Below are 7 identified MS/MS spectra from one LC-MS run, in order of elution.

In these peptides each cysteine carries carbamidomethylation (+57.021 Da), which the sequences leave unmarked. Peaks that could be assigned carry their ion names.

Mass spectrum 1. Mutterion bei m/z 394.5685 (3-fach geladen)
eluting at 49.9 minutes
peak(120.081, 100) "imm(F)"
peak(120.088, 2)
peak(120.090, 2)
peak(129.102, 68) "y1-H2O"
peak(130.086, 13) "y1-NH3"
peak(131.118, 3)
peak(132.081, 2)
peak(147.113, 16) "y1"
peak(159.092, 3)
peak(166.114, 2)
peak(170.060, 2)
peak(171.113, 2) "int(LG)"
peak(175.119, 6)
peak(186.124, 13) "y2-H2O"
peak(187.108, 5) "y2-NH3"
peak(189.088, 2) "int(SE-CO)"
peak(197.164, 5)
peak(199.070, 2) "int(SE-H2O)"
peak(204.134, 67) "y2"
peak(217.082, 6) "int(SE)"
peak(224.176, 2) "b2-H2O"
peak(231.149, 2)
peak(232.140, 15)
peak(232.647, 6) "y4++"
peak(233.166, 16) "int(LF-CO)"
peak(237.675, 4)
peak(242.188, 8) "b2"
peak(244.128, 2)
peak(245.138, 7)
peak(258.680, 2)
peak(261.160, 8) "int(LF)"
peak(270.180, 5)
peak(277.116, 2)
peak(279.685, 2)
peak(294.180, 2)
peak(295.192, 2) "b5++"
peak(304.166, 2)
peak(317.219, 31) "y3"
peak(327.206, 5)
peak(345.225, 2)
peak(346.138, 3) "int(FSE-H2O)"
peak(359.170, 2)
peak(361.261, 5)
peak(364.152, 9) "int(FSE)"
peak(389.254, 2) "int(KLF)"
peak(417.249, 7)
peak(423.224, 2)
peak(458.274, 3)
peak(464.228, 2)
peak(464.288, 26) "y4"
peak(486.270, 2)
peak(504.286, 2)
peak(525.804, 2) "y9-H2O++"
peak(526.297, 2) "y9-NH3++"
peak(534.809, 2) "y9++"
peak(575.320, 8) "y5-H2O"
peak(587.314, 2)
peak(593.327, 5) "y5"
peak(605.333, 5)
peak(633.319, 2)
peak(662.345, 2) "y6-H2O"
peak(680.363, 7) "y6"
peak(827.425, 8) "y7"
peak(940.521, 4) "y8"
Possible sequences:
#1 IKLFSEFLGK, probability 99%
Error: -1.6 ppm | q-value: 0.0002

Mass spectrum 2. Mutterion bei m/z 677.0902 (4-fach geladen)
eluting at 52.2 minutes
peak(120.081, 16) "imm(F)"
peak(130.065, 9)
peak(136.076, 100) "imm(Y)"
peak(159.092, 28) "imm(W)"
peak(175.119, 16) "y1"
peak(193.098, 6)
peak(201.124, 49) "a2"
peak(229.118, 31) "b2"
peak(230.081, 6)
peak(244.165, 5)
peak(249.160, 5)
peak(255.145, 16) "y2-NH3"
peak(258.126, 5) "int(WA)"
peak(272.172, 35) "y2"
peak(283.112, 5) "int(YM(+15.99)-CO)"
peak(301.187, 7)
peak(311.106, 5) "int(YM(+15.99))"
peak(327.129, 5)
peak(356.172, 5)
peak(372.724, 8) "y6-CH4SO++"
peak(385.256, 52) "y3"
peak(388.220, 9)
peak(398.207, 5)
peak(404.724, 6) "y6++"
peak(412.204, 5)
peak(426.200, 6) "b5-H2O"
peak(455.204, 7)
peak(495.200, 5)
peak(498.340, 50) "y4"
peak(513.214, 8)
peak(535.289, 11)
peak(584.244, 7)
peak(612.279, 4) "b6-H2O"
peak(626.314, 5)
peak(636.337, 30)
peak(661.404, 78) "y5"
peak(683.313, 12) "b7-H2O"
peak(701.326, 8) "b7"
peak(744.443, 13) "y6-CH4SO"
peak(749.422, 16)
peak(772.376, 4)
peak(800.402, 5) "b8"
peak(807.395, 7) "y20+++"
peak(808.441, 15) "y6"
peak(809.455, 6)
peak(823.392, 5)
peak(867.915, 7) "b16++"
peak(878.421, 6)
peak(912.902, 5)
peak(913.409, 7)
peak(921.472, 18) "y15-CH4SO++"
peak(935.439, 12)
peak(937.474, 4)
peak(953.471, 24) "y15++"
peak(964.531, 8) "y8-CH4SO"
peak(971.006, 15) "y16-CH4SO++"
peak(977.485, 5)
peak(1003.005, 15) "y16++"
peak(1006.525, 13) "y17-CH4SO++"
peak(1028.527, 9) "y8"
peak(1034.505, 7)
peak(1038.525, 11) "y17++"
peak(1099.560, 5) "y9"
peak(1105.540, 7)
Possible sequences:
#1 VEGGTWAVYERPNFAGYM(+15.99)YILPR, probability 90%
Error: +7.7 ppm | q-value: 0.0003 | From protein: Gamma-crystallin S (CRYGS, P06504)

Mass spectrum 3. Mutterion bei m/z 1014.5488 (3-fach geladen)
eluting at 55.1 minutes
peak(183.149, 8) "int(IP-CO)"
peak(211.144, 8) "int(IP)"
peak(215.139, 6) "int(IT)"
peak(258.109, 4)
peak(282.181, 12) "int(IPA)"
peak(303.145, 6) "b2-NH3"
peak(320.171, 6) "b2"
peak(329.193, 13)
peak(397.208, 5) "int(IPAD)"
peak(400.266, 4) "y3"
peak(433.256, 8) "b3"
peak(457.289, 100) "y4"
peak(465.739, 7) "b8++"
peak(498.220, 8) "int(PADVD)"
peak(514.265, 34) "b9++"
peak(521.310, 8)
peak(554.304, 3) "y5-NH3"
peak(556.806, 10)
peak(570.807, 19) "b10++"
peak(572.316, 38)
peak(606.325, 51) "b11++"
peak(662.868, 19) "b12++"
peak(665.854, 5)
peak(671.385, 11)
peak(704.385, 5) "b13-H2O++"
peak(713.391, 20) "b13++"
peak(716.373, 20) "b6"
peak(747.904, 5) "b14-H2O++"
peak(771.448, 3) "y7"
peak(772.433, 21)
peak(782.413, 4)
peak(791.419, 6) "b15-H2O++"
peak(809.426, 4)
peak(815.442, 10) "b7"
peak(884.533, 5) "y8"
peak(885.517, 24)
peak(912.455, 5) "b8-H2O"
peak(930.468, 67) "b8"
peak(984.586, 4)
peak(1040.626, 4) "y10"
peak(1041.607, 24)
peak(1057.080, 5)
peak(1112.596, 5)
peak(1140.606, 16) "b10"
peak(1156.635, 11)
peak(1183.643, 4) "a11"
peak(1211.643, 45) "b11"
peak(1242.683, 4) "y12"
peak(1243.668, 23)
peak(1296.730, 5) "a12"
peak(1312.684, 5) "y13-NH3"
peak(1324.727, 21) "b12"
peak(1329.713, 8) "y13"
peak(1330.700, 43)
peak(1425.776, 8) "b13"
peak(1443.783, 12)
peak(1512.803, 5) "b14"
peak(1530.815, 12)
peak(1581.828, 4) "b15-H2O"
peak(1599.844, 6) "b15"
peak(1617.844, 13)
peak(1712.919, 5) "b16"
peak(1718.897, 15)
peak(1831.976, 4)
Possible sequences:
#1 YRIPADVDPLAITSSLSSDGVLTVNGPRK, probability 99%
Error: +1.7 ppm | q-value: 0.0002 | From protein: Alpha-crystallin B chain (CRYAB, P02510)

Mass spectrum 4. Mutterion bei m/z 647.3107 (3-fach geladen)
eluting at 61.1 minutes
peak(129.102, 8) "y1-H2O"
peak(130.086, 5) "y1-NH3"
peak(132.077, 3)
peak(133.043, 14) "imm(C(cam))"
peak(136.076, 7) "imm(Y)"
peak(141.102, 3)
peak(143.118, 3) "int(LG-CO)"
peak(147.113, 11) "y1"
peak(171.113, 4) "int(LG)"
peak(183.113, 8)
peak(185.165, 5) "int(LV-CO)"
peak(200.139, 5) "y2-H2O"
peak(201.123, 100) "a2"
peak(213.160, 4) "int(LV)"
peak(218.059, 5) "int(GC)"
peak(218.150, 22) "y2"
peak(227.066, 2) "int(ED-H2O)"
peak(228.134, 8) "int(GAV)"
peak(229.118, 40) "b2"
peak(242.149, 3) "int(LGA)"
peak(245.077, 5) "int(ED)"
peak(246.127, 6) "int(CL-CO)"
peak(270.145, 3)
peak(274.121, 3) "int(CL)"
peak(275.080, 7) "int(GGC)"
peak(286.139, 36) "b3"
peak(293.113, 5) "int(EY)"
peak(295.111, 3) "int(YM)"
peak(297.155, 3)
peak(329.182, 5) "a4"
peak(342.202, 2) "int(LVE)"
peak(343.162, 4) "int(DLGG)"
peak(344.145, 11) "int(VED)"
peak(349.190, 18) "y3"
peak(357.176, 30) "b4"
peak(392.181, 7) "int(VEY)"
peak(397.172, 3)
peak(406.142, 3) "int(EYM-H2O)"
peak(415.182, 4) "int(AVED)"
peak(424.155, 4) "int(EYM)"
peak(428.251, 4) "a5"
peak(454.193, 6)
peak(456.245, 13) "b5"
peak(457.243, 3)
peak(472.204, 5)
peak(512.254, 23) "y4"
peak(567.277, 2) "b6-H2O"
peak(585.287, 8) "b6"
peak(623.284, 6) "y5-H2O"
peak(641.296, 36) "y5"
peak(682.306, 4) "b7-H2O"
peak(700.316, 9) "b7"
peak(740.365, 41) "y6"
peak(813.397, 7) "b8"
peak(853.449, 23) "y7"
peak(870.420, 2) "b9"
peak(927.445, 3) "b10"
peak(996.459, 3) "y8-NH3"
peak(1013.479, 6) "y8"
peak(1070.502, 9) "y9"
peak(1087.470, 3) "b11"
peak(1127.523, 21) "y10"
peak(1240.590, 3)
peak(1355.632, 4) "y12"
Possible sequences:
#1 DLGAVEDLGGCLVEYMAK, probability 99%
Error: +1.8 ppm | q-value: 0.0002 | From protein: Phakinin (BFSP2, Q28177)

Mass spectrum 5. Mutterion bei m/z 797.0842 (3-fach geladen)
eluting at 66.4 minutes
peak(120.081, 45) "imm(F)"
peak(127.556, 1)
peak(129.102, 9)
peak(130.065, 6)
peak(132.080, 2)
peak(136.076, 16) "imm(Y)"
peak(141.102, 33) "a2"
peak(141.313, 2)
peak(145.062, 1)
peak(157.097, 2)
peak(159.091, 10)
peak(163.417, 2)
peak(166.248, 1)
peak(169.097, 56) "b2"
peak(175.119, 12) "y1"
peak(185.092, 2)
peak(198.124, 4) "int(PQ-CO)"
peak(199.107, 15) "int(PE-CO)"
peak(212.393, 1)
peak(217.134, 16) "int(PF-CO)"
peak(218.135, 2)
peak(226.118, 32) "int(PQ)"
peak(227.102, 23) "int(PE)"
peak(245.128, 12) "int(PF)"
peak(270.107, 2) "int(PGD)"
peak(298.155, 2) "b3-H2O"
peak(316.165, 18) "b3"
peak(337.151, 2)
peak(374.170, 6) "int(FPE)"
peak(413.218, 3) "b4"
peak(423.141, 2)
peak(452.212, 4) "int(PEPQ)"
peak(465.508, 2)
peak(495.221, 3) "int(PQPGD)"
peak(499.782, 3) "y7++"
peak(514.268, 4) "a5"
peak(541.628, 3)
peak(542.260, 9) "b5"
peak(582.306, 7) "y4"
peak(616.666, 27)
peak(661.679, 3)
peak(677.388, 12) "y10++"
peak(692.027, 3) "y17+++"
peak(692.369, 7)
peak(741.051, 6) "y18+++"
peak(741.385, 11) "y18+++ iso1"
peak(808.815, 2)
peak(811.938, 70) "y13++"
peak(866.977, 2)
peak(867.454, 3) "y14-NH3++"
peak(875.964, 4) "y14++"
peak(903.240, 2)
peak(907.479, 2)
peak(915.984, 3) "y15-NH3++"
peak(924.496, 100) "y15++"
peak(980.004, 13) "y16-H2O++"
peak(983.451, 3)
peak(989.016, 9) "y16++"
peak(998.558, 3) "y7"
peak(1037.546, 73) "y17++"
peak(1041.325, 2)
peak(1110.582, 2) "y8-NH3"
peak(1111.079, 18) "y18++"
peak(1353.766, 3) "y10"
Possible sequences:
#1 APFPEPQPGDLIEIFRPFYR, probability 99%
Error: +1.7 ppm | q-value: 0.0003 | From protein: Phospholipase A2, group XVI (PLA2G16, A0AAA9TQ11)

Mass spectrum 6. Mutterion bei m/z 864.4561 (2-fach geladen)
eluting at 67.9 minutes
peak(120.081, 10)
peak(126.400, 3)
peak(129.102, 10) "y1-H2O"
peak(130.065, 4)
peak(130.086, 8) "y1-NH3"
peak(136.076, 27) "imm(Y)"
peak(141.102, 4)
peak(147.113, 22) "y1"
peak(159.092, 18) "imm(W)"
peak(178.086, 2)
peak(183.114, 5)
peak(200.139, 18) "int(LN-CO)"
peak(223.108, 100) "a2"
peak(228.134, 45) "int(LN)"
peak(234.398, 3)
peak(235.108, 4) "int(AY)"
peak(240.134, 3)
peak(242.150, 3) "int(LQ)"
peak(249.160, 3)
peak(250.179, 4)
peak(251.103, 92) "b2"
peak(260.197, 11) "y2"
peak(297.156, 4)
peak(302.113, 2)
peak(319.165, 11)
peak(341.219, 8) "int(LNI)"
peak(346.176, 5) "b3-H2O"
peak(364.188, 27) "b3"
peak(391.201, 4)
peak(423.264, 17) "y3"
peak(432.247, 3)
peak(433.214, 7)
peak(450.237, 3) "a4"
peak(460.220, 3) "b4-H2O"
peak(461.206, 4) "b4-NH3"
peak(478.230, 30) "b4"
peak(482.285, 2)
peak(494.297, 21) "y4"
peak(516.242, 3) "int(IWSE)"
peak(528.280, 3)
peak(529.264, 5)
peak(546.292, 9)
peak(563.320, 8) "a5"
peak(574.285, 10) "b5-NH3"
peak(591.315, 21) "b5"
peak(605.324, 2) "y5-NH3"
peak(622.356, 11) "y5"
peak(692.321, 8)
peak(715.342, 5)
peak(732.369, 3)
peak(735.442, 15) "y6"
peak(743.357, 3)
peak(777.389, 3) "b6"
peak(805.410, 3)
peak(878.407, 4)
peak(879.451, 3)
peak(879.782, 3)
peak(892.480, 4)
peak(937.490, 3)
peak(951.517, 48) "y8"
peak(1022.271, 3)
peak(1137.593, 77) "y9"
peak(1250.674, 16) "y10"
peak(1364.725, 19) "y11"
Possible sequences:
#1 SYLNIWSELQAYIK, probability 99%
Error: +2.7 ppm | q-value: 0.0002 | From protein: Adenylyl cyclase-associated protein (CAP2, A0A3Q1MG38)

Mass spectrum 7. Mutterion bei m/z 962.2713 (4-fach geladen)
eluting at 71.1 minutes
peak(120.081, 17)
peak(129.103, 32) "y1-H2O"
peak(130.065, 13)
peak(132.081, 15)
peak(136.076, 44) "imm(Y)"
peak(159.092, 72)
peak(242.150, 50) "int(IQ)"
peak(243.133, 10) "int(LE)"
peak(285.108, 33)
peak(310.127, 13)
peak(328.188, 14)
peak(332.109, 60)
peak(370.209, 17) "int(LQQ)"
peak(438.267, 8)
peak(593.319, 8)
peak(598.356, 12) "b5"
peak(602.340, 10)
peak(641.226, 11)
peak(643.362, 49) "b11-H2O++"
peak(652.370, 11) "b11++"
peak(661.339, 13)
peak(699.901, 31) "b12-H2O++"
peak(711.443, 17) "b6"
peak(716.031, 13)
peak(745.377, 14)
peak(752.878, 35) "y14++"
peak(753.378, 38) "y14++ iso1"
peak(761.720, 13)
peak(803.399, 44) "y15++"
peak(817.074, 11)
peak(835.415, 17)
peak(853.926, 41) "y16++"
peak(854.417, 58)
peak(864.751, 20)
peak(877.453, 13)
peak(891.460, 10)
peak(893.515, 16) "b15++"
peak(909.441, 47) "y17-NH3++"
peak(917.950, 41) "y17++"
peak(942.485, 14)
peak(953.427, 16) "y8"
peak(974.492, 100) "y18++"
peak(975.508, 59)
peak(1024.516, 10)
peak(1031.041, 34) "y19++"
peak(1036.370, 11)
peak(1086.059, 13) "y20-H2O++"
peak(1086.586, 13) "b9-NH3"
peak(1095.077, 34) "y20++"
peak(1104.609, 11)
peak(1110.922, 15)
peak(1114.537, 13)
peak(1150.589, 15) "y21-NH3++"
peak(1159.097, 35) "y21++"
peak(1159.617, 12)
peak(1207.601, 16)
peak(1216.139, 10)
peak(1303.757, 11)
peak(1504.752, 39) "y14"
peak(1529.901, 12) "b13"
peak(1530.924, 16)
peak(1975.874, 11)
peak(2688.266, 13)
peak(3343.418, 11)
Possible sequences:
#1 KNLLEIQTYVTILQQIIQTTPQAAAITSGM(+15.99)REEK, probability 90%
Error: -1.2 ppm | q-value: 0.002 | From protein: Filensin (BFSP1, Q06002)

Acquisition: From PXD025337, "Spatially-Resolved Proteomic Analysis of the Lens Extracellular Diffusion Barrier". Source organism: Bos taurus. The sample: material: lens cortex (laser capture microdissected). For digestion, trypsin was used. For these measurements the instrument was Q Exactive Plus and fragmentation was done by HCD.